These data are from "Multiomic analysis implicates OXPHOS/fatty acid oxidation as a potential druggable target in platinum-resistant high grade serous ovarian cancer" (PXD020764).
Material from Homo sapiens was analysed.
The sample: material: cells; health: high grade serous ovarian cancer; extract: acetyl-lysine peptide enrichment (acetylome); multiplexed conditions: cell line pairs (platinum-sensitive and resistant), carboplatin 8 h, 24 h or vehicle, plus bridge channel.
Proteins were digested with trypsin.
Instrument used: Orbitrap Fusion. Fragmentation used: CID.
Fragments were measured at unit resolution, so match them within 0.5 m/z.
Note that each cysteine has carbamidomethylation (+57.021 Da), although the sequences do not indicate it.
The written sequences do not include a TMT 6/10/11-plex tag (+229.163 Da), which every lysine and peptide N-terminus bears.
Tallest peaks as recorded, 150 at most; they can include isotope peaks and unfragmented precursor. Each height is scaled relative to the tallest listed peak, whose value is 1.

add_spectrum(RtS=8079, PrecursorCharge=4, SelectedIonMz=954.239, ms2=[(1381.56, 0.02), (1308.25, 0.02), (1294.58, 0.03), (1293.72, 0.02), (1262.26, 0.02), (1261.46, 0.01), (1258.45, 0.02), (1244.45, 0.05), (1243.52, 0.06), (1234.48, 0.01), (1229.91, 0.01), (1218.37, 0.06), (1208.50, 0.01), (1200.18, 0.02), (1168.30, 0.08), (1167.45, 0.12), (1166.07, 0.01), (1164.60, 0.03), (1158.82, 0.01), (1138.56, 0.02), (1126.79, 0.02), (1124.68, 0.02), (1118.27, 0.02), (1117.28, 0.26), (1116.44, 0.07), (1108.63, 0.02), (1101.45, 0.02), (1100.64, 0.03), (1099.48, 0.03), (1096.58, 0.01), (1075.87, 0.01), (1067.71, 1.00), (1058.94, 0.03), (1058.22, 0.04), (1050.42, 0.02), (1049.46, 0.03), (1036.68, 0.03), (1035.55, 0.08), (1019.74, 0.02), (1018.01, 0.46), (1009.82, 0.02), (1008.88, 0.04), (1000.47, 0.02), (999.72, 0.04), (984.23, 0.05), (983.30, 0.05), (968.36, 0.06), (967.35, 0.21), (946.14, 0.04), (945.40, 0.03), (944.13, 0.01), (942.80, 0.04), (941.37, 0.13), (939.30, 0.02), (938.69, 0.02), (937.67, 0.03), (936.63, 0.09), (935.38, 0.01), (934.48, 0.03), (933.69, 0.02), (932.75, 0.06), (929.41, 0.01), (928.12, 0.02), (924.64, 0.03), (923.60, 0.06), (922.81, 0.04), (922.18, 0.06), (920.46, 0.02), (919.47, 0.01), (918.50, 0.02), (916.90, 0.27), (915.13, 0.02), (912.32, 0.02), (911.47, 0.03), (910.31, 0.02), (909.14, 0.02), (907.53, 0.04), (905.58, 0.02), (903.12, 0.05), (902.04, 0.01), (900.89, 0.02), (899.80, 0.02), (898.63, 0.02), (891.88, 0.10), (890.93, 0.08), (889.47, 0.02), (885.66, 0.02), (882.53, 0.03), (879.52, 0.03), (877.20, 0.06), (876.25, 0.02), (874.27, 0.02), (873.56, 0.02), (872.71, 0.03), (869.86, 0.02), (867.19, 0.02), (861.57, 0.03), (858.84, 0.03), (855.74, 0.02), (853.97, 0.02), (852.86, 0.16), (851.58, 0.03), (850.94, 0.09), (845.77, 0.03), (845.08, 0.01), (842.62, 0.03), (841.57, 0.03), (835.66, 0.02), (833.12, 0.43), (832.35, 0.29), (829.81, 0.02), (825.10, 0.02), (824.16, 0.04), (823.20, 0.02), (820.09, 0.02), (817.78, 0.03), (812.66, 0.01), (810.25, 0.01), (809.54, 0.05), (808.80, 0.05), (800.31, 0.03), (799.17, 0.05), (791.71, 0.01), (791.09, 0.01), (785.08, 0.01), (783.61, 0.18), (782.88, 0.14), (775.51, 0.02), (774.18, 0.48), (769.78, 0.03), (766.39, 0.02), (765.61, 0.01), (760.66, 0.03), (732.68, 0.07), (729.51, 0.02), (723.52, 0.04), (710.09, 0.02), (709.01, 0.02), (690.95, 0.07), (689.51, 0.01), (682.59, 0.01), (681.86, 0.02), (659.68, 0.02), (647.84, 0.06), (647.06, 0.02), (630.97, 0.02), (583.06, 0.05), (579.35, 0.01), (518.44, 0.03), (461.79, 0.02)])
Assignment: YWSQQIEESTTVVTTQSAEVGAAETTLTELRR
Conf.: high
Mods: only the fixed ones; Formula: C161[13C]4H266N43[15N]O59; Calculated mass: 3812.9271 Da; Intensity explained: 18%; Bonds covered: 7 of 31; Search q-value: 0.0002; Taxon: Homo sapiens; Observed mass: 3812.927 Da; Order not fixed by the main ion series: Y1-I6, E8-T10, T11-V13, S17-R32
Matched peaks: 852.86 y16^2, 890.93 b13^2, 916.90 y17^2, 967.35 y18^2, 1018.01 y19^2, 1035.55 b6, 1036.68 b6 13C, 1164.60 b7, 1167.45 y22^2